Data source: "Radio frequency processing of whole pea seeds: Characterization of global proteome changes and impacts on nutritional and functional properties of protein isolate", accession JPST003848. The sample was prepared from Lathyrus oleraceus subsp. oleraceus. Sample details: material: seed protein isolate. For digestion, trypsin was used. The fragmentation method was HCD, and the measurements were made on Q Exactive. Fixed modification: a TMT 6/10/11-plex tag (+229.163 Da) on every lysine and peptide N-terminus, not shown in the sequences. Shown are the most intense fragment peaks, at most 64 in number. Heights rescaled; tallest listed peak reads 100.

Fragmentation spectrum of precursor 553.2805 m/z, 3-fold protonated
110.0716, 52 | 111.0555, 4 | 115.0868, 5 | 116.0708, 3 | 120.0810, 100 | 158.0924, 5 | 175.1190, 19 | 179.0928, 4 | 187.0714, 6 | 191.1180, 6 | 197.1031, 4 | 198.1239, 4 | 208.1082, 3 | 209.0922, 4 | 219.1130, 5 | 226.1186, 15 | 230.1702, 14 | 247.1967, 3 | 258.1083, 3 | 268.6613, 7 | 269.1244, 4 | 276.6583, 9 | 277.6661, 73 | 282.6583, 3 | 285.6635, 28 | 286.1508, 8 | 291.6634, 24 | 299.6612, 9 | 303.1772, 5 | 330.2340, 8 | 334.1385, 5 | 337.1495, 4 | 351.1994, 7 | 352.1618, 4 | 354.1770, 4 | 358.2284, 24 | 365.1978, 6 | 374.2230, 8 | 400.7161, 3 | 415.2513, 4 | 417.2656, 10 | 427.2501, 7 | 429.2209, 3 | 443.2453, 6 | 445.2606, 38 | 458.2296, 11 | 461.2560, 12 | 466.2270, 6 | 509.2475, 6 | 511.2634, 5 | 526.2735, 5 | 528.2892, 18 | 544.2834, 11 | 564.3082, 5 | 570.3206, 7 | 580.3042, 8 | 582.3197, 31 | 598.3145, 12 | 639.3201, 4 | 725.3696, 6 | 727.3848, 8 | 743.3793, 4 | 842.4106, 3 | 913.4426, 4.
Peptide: QSH[+15.9949]FADAQPQQR
Estimated probability: 55%
Could also be: none
Annotation: 175.1190 [y1], 303.1772 [y2], 528.2892 [y4], 727.3848 [y6], 842.4106 [y7], 913.4426 [y8], 354.1770 [y9^3], 358.2284 [b1], 445.2606 [b2], 598.3145 [b3], 299.6612 [b3^2], 466.2270 [b6^2], 158.0924 [y1-17], 286.1508 [y2-17], 511.2634 [y4-17], 639.3201 [y5-17], 427.2501 [b2-18], 580.3042 [b3-18], 330.2340 [a1], 417.2656 [a2], 570.3206 [a3], 187.0714 [internal-AD], 191.1180 [internal-FA-28], 198.1239 [internal-QP-28], 219.1130 [internal-FA], 226.1186 [internal-QP], 258.1083 [internal-ADA], 334.1385 [internal-FAD], 110.0716 [H immonium], 120.0810 [F immonium], 230.1702 [intact tag]